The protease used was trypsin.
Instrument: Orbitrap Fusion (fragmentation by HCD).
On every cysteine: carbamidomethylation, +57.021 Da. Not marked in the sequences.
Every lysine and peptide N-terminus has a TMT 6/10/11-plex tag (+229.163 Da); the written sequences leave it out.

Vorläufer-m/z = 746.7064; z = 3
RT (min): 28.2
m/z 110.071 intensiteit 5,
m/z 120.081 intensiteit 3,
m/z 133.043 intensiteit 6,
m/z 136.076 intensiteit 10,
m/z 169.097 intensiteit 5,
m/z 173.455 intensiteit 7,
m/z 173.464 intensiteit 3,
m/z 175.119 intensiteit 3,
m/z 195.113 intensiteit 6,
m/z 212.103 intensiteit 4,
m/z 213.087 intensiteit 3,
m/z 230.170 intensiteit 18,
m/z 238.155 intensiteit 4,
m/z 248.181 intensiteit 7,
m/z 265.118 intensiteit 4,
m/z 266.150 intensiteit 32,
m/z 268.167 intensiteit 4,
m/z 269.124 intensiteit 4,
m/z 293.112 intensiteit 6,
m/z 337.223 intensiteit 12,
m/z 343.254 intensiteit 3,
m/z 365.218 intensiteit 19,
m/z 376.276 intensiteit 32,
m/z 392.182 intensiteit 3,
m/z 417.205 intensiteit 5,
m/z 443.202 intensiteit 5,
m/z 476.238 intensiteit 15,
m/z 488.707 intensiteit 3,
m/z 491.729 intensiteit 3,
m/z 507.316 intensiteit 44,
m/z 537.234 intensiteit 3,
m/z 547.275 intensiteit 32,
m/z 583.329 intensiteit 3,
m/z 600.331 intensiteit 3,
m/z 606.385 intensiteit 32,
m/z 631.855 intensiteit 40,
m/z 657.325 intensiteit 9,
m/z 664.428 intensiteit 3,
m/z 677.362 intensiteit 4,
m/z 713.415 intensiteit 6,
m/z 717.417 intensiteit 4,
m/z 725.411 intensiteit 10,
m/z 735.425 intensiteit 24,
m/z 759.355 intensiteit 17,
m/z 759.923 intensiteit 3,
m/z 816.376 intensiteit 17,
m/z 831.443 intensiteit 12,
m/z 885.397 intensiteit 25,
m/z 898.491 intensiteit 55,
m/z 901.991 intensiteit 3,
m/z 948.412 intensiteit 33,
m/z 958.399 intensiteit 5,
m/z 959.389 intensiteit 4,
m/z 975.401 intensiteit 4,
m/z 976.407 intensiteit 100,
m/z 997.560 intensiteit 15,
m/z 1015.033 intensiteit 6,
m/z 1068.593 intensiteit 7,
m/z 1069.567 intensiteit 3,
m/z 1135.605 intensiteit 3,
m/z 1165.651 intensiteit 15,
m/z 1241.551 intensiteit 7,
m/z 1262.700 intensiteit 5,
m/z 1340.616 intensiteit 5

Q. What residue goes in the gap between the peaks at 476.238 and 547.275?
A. The step is 71.037; alanine (A) has residue mass 71.037 and matches it.

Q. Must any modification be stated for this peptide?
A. No, none to report.

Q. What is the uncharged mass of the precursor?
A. 2237.097 Da, from (m/z − 1.00728) × 3.

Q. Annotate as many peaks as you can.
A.
- 376.276: y1
- 507.316: y2
- 606.385: y3
- 735.425: y4
- 898.491: y5
- 997.560: y6
- 1068.593: y7
- 1165.651: y8
- 583.329: y8++
- 1262.700: y9
- 631.855: y9++
- 476.238: b2
- 547.275: b3
- 759.355: b5
- 816.376: b6
- 976.407: b7
- 1241.551: b10
- 1340.616: b11
- 717.417: y4-H2O
- 958.399: b7-H2O
- 948.412: a7
- 169.097: int. AP
- 195.113: int. PP
- 213.087: int. PD
- 265.118: int. YE-CO
- 266.150: int. PPA
- 268.167: int. PAV
- 293.112: int. YE
- 365.218: int. PPAV
- 392.182: int. VYE
- 657.325: int. PPAVYE
- 133.043: Imm-C(cam)
- 136.076: Imm-Y
- 230.170: intact tag

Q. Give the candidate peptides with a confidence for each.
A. MDAPDGCPPAVYEVMK (near certain, 99%)

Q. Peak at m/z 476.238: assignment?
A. The annotation at m/z 476.238 is b2, which stands for the first 2 residues (MD), charge 1+.

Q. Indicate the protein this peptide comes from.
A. Tyrosine-protein kinase CSK (CSK, P41240), residues 405 to 420.

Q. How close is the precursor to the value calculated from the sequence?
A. Error in ppm: +1.7 (calculated m/z 746.7052).